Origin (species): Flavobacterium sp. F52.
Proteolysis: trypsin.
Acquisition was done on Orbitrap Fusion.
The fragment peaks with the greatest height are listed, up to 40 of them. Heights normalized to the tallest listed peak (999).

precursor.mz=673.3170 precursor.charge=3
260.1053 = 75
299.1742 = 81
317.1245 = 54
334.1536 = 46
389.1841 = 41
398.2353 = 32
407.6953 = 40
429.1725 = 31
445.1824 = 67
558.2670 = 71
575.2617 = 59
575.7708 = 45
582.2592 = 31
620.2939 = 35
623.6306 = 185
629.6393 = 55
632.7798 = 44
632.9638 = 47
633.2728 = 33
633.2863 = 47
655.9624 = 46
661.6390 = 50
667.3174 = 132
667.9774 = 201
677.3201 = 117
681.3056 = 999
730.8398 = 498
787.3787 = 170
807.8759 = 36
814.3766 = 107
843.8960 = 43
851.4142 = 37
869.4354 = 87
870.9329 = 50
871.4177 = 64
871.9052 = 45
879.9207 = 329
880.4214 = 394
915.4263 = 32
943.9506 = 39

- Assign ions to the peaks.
  620.2939: y5 | 677.3201: y6 +G | 814.3766: y7 +H | 407.6953: y7²⁺ | 915.4263: y8 +T | 575.2617: y10²⁺ +SF | 632.7798: y11²⁺ +D | 681.3056: y12²⁺ +P | 730.8398: y13²⁺ +V | 787.3787: y14²⁺ +I | 851.4142: y15²⁺ +Q | 879.9207: y16²⁺ +G | 943.9506: y17²⁺ +Q | 629.6393: y17³⁺ | 260.1053: b2 +MQ | 317.1245: b3 +G | 445.1824: b4 +Q | 558.2670: b5 +I | 871.4177: y16-NH3²⁺ | 667.3174: p-H2O³⁺ | 398.2353: int(GQIV) | 633.2863: y11²⁺ isotope | 880.4214: y16²⁺ isotope

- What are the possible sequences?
  1. MQGQIVPDSFTHGTSEQR - firm, 99%